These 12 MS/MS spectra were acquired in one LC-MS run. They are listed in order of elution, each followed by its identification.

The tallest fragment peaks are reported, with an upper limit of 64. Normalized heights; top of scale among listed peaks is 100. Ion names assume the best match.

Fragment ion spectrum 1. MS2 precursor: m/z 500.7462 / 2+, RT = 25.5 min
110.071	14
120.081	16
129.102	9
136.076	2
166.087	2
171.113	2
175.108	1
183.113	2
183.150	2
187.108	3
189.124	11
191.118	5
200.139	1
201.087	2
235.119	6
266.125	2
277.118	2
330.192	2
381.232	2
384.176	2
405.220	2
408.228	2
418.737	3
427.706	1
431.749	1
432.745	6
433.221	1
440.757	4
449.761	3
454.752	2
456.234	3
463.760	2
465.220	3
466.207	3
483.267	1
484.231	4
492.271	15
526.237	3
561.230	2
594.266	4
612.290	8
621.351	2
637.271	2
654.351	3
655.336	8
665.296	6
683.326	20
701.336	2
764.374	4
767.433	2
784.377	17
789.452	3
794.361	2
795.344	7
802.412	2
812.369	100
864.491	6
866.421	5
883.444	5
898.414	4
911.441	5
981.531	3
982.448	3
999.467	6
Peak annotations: 189.124 = y2 +VA, 484.231 = b4, 612.290 = b5 +Q, 683.326 = b6 +A, 812.369 = b7 +E, 911.441 = b8 +V, 171.113 = y2-H2O, 764.374 = y7-H2O, 794.361 = b7-H2O, 795.344 = b7-NH3, 191.118 = a2, 456.234 = a4, 655.336 = a6, 784.377 = a7, 883.444 = a8, 201.087 = int AE, 266.125 = int QH, 465.220 = int AQHQ, 466.207 = int HQAE, 110.071 = imm. H, 120.081 = imm. F
Top hit: FAQHQAEVA [high, 98%]
Matched intensity: 64%
Residues the ladder does not order: F1-H4

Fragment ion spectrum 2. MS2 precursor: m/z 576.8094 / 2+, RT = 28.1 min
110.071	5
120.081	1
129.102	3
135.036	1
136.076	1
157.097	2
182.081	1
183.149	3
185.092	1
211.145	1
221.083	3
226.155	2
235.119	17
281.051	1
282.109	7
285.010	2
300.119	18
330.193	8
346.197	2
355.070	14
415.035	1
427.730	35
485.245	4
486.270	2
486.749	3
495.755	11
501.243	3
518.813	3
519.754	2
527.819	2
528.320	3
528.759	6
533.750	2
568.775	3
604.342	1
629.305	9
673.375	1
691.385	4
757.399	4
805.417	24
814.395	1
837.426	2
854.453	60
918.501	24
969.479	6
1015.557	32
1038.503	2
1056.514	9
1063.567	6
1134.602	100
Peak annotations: 604.342 = y6, 805.417 = y9 +GGS, 918.501 = y10 +L, 1015.557 = y11 +P, 235.119 = b2 +HP, 1063.567 = b11, 330.193 = b3-H2O, 110.071 = imm. H
Top hit: HPLGGSGSRITA [high, 98%]
Matched intensity: 26%
Residues the ladder does not order: G4-S6, G7-T11
Probably mixed in: PSDPKQYRY, 2+, precursor 577.29. Ions: 182.081 = y1, 185.092 = b2, 300.119 = b3, 501.243 = y3, 629.305 = y4, 757.399 = y5, 854.453 = y6, 969.479 = y7, 1056.514 = y8

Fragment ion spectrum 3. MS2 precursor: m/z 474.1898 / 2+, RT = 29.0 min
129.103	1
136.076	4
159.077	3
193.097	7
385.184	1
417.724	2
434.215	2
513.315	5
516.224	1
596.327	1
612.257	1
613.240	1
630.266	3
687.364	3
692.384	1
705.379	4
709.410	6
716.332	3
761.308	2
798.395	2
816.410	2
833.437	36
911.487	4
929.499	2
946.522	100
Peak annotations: 385.184 = y4, 193.097 = y4 2+, 516.224 = y5 +M, 630.266 = y6 +N, 761.308 = y7 +M, 612.257 = y6-H2O, 613.240 = y6-NH3, 159.077 = a2
Top hit: DAMNMGHTA [fairly high, 90%]
Matched intensity: 10%
Residues the ladder does not order: D1-A2, G6-A9

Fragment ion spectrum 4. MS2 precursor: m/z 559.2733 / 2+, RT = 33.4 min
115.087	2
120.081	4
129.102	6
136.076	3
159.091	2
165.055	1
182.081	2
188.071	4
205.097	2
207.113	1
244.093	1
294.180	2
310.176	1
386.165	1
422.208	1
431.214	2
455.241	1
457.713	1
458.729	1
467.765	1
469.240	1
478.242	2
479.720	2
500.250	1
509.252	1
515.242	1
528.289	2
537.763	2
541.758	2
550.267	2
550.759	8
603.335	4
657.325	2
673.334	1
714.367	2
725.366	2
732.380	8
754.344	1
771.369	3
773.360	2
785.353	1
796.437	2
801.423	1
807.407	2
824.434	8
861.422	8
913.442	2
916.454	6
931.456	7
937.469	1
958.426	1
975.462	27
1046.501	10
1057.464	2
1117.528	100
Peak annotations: 205.097 = y1 +W, 603.335 = y4 +NRK, 732.380 = y5 +E, 861.422 = y6 +E, 431.214 = y6 2+, 975.462 = y7 +N, 1046.501 = y8 +A, 386.165 = b4, 785.353 = b7 +ENR, 913.442 = b8 +K, 714.367 = y5-H2O, 422.208 = y6-H2O 2+, 479.720 = y7-NH3 2+, 515.242 = y8-NH3 2+, 115.087 = a2, 550.267 = precursor-H2O 2+, 550.759 = precursor-NH3 2+, 528.289 = int ENRK, 159.091 = imm. W
Top hit: AANEENRKW [high, 99%]
Matched intensity: 32%
Residues the ladder does not order: N6-R7
Probably mixed in: TTDKRTSFY, 2+, precursor 559.78. Ions: 182.081 = y1, 673.334 = y5, 801.423 = y6, 916.454 = y7, 937.469 = b8

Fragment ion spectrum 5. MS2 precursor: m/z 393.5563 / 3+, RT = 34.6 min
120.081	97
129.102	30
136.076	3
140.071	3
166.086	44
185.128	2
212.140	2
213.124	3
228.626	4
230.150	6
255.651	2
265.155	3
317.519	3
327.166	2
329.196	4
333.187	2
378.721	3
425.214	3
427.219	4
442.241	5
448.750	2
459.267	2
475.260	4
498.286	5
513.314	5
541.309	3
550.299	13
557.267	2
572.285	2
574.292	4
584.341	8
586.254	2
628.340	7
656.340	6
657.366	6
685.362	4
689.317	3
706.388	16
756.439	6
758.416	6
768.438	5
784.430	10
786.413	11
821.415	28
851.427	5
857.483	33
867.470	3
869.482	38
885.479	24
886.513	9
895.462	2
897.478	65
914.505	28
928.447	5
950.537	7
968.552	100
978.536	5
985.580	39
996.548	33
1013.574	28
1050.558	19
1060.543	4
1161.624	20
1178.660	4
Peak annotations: 166.086 = y1 +F, 265.155 = y2 +V, 550.299 = y4 +RE, 706.388 = y6 +GV, 821.415 = y7 +D, 475.260 = y8 2+ +K, 1050.558 = y9 +T, 230.150 = b2 +KT, 914.505 = b8, 1013.574 = b9 +V, 212.140 = b2-H2O, 213.124 = b2-NH3, 228.626 = b4-NH3 2+, 768.438 = b7-NH3, 897.478 = b8-NH3, 448.750 = b8-H2O 2+, 996.548 = b9-NH3, 498.286 = b9-H2O 2+, 886.513 = a8, 985.580 = a9, 1178.660 = precursor, 442.241 = int GVRE, 120.081 = imm. F
Top hit: KTKDGVREVF [high, 99%]
Matched intensity: 54%
Residues the ladder does not order: G5-V6, R7-E8

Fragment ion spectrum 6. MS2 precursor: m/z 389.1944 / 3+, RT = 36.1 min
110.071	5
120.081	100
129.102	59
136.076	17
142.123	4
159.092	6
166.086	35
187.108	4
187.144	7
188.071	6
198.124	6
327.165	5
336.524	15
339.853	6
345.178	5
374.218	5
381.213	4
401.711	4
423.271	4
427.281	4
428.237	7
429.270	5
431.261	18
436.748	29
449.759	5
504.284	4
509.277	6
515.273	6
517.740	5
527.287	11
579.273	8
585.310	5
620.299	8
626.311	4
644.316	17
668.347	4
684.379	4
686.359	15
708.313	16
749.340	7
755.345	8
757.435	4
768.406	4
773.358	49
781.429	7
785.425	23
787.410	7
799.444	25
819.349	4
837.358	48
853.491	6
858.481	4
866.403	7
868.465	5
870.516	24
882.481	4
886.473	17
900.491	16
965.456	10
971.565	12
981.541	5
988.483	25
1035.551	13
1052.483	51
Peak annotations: 579.273 = y4, 708.313 = y5 +E, 837.358 = y6 +E, 965.456 = y7 +K, 1052.483 = y8 +S, 515.273 = y4-CH4SO, 644.316 = y5-CH4SO, 773.358 = y6-CH4SO, 819.349 = y6-H2O, 988.483 = y8-CH4SO, 517.740 = y8-H2O 2+, 159.092 = imm. W
Top hit: ISKEEAM[+15.9949]RW [high, 99%]
Matched intensity: 28%
Residues the ladder does not order: A6-W9

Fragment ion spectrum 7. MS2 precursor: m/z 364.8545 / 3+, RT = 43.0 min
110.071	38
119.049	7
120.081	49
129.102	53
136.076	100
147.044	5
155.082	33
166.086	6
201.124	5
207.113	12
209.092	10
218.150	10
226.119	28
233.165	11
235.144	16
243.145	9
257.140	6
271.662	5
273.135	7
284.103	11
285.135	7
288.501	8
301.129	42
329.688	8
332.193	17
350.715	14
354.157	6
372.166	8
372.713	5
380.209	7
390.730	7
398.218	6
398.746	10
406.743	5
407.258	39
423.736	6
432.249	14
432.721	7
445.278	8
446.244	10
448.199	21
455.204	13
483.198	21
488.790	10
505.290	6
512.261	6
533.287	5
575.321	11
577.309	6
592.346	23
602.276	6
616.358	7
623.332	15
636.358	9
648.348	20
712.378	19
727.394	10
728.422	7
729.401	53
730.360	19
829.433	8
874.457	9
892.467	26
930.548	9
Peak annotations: 218.150 = y2 +KA, 332.193 = y3 +N, 445.278 = y4 +I, 592.346 = y5 +F, 729.401 = y6 +H, 892.467 = y7 +Y, 201.124 = y2-NH3, 575.321 = y5-NH3, 712.378 = y6-NH3, 483.198 = b4-H2O, 372.166 = int AYH, 398.218 = int HFI, 448.199 = int YHF, 512.261 = int HFIN, 110.071 = imm. H, 120.081 = imm. F, 136.076 = imm. Y
Top hit: EAYHFINKA [high, 99%]
Matched intensity: 42%
Residues the ladder does not order: E1-A2, K8-A9

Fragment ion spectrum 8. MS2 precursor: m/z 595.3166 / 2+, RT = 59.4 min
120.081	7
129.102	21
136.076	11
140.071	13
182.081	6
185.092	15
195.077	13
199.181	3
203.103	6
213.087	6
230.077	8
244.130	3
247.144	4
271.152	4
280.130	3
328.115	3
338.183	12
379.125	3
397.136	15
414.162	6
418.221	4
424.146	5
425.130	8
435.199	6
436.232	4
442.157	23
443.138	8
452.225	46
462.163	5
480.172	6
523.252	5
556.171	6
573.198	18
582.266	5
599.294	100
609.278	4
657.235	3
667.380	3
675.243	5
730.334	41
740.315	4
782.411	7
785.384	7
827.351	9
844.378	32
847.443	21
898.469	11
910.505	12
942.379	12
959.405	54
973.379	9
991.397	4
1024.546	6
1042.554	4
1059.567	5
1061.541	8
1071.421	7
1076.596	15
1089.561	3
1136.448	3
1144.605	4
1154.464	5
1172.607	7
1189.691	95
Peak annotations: 280.130 = y2 +NF, 523.252 = y4 +DK, 785.384 = y6 +YV, 898.469 = y7 +L, 1061.541 = y8 +Y, 667.380 = b5, 782.411 = b6 +D, 910.505 = b7 +K, 1024.546 = b8 +N, 120.081 = imm. F, 136.076 = imm. Y
Top hit: KYLYVDKNF [fairly high, 90%]
Matched intensity: 10%
Residues the ladder does not order: Y4-V5
Probably mixed in: ETDNMFNRY, 2+, precursor 595.25. Ions: 182.081 = y1, 338.183 = y2, 452.225 = y3, 599.294 = y4, 730.334 = y5, 844.378 = y6, 959.405 = y7

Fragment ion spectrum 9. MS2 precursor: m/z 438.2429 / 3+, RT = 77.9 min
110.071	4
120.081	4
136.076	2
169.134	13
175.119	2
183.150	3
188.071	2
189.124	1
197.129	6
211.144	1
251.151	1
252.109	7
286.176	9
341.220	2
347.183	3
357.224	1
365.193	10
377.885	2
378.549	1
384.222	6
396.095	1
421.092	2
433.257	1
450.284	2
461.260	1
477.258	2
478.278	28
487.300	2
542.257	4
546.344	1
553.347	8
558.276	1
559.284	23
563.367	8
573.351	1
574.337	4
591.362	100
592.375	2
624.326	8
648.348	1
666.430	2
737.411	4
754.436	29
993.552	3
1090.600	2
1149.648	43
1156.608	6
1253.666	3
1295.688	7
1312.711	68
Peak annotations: 754.436 = y5, 1156.608 = y9, 357.224 = b3 +RSL, 559.284 = b5 +SD, 477.258 = y3-NH3, 624.326 = y4-NH3, 737.411 = y5-NH3, 542.257 = b5-NH3, 1312.711 = precursor, 120.081 = imm. F, 136.076 = imm. Y
Top hit: RSLSDLFRRY [fairly high, 90%]
Matched intensity: 34%
Residues the ladder does not order: S2-L3, S4-D5, L6-Y10

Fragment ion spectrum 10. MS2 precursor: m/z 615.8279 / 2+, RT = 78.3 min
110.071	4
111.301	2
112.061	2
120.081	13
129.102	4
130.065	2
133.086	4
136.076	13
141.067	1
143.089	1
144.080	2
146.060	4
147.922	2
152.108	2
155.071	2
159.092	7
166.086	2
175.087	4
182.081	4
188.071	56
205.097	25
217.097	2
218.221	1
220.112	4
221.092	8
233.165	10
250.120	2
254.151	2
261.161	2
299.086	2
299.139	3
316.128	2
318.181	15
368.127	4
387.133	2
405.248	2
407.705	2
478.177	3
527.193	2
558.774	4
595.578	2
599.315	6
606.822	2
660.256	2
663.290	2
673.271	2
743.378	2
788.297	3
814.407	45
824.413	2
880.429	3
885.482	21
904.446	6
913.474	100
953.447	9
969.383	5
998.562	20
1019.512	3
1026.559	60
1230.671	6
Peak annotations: 205.097 = y1 +W, 318.181 = y2 +I, 599.315 = b5, 814.407 = b8 +GSA, 407.705 = b8 2+, 913.474 = b9 +V, 1026.559 = b10 +I, 885.482 = a9, 998.562 = a10, 606.822 = precursor-H2O 2+, 159.092 = imm. W
Top hit: LVRDDGSAVIW [fairly high, 95%]
Matched intensity: 57%
Residues the ladder does not order: L1-D5, G6-A8

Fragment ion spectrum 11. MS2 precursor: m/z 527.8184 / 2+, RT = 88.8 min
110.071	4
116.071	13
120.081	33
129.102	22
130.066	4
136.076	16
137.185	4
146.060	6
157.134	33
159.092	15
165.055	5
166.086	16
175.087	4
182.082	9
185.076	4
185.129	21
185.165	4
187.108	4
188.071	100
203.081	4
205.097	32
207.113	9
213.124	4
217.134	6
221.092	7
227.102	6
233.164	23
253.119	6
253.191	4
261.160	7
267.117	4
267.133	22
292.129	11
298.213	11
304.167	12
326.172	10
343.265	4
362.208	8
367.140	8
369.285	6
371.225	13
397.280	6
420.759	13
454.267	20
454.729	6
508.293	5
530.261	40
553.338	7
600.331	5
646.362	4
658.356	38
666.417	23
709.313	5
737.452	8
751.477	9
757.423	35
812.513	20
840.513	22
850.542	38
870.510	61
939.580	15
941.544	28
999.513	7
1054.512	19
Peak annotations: 205.097 = y1 +W, 304.167 = y2 +V, 530.261 = y4 +PE, 658.356 = y5 +K, 757.423 = y6 +V, 870.510 = y7 +L, 941.544 = y8 +A, 185.129 = b2 +LA, 298.213 = b3 +L, 397.280 = b4 +V, 751.477 = b7 +KPE, 850.542 = b8 +V, 157.134 = a2, 369.285 = a4, 326.172 = int PEV, 454.267 = int VKPE, 159.092 = imm. W
Top hit: LALVKPEVW [high, 99%]
Matched intensity: 43%
Residues the ladder does not order: P6-E7

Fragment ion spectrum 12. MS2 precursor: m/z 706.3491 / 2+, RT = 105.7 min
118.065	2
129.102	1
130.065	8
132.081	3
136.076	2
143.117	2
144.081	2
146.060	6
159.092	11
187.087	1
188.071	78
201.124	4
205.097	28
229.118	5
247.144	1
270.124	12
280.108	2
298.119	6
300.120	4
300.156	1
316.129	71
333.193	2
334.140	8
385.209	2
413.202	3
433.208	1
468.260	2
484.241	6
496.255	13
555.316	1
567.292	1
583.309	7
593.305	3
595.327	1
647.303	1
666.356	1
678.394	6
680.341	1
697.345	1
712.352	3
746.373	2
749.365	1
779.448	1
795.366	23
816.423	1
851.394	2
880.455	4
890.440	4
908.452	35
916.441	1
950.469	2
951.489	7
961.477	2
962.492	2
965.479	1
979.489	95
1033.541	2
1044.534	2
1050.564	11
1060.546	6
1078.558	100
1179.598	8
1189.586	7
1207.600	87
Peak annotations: 205.097 = y1 +W, 334.140 = y2 +E, 433.208 = y3 +V, 916.441 = y8, 333.193 = b3 +KGF, 496.255 = b4 +Y, 593.305 = b5 +P, 680.341 = b6 +S, 795.366 = b7 +D, 908.452 = b8 +I, 979.489 = b9 +A, 1078.558 = b10 +V, 1207.600 = b11 +E, 187.087 = y1-H2O, 316.129 = y2-H2O, 890.440 = b8-H2O, 961.477 = b9-H2O, 1060.546 = b10-H2O, 1189.586 = b11-H2O, 468.260 = a4, 880.455 = a8, 951.489 = a9, 1050.564 = a10, 1179.598 = a11, 697.345 = precursor-H2O 2+, 201.124 = int DI-CO, 229.118 = int DI, 300.120 = int PSD, 300.156 = int DIA, 413.202 = int PSDI, 484.241 = int PSDIA, 583.309 = int PSDIAV, 136.076 = imm. Y, 159.092 = imm. W
Top hit: KGFYPSDIAVEW [high, 99%]
Matched intensity: 79%
Residues the ladder does not order: K1-F3

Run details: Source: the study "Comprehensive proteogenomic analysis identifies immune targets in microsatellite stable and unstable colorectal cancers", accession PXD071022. This sample is of Homo sapiens origin. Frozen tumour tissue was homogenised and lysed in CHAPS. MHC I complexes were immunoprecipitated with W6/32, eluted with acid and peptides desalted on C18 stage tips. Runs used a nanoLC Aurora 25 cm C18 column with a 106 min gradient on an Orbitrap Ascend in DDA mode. Sample details: material: primary tumor tissue (colon); clinical group: colorectal adenocarcinoma; extract: HLA class I peptides (W6/32 immunoprecipitation). Undigested sample; no protease applied. Measured on Orbitrap Ascend.